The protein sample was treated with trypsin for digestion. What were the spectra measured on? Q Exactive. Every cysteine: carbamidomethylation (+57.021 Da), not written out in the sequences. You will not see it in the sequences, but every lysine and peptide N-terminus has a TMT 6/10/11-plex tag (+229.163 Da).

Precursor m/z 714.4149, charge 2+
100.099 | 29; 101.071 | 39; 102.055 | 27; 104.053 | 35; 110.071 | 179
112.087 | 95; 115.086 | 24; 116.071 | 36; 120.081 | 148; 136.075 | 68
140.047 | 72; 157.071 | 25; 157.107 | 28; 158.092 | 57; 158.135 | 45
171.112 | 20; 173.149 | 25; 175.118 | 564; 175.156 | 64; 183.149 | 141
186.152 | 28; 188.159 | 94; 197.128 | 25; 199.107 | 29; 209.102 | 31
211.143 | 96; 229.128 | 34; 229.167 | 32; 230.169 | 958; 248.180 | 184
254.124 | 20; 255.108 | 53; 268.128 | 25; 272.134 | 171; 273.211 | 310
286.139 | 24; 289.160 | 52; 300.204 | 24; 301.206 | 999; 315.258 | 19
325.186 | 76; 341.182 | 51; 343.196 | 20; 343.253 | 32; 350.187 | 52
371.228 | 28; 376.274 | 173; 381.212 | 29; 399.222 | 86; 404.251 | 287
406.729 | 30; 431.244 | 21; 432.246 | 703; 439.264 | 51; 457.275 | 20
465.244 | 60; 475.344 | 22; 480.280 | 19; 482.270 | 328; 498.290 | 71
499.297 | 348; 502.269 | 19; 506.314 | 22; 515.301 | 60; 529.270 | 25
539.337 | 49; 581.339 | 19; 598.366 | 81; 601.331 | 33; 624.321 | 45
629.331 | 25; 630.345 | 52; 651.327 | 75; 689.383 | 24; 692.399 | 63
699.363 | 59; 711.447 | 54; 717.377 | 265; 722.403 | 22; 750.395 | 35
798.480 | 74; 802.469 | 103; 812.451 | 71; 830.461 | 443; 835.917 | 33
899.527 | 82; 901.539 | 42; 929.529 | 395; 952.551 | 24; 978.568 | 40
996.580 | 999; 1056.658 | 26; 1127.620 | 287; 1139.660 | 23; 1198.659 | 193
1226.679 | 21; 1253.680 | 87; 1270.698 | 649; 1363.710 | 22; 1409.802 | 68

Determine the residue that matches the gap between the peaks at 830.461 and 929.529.
It works out to 99.068, which fits valine (V) (residue mass 99.068).

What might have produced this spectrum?
AMPTSLVPINR
Posterior probability: 99%

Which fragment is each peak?
104.053 (imm(M)), 112.087 (imm(R-NH3)), 157.107 (y1-H2O), 158.092 (y1-NH3), 171.112 (int. PT-CO), 175.118 (y1), 183.149 (int. PI-CO), 197.128 (int. VP), 199.107 (int. PT), 211.143 (int. PI), 230.169 (intact tag), 268.128 (int. PTS-H2O), 272.134 (y2-NH3), 273.211 (a1), 286.139 (int. PTS), 289.160 (y2), 301.206 (b1), 325.186 (int. PIN), 399.222 (int. PTSL), 404.251 (a2), 432.246 (b2), 482.270 (y4-NH3), 498.290 (int. PTSLV), 499.297 (y4), 581.339 (y5-NH3), 598.366 (y5), 630.345 (b4), 689.383 (a5), 699.363 (b5-H2O), 711.447 (y6), 717.377 (b5), 798.480 (y7), 802.469 (a6), 812.451 (b6-H2O), 830.461 (b6), 899.527 (y8), 901.539 (a7), 929.529 (b7), 978.568 (y9-H2O), 996.580 (y9), 1127.620 (y10), 1139.660 (b9)